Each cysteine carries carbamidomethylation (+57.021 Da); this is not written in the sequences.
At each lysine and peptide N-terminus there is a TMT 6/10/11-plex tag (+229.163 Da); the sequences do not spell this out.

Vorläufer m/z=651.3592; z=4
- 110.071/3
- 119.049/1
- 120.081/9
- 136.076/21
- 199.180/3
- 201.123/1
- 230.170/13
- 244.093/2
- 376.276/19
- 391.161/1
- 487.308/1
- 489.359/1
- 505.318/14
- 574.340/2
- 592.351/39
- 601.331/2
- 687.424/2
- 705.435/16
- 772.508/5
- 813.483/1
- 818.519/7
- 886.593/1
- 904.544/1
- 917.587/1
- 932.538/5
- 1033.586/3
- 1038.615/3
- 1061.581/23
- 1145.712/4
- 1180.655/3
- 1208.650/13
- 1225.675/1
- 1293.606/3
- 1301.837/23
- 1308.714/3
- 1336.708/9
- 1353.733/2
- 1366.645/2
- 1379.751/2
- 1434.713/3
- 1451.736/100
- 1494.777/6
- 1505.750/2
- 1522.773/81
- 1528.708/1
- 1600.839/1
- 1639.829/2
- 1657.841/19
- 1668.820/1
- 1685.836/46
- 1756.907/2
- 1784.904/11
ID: GQKCEFQDAYVLLSEK (0.99)
Modifications: only the fixed ones | Calculated mass: 2601.4081 Da | Error: -0.2 ppm | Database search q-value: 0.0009 | Protein: 60 kDa heat shock protein, mitochondrial (HSPD1, P10809) | Protein positions: 234-249 | Species: Homo sapiens | Measured neutral mass: 2601.408 Da | Residues the ladder does not order: G1-K3
Peak assignments: imm. F = 120.081, imm. Y = 136.076, LS internal = 201.123, cleaved tag = 230.170, QD internal = 244.093, y(1) = 376.276, FQD internal = 391.161, y(2)-H2O = 487.308, y(2) = 505.318, y(3)-H2O = 574.340, y(3) = 592.351, y(4)-H2O = 687.424, y(4) = 705.435, b(3) = 772.508, y(5) = 818.519, a(4) = 904.544, y(6) = 917.587, b(4) = 932.538, a(5) = 1033.586, b(5) = 1061.581, a(6) = 1180.655, b(6) = 1208.650, a(7) = 1308.714, b(7) = 1336.708, b(8)-NH3 = 1434.713, b(8) = 1451.736, a(9) = 1494.777, b(9)-NH3 = 1505.750, b(9) = 1522.773, a(10) = 1657.841, b(10)-NH3 = 1668.820, b(10) = 1685.836, a(11) = 1756.907, b(11) = 1784.904

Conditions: The sample was sourced from Homo sapiens. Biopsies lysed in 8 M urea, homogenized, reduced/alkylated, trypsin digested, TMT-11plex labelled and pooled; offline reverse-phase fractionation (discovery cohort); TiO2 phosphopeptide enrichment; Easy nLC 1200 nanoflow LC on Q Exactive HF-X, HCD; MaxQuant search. The sample: material: esophageal biopsy; multiplexed: Barrett's esophagus, paired adjacent normal and non-Barrett's control biopsies. Proteins were subjected to digestion with trypsin. Instrument used: Q Exactive HF-X. The software merged each recognised isotope cluster into one peak at charge 1.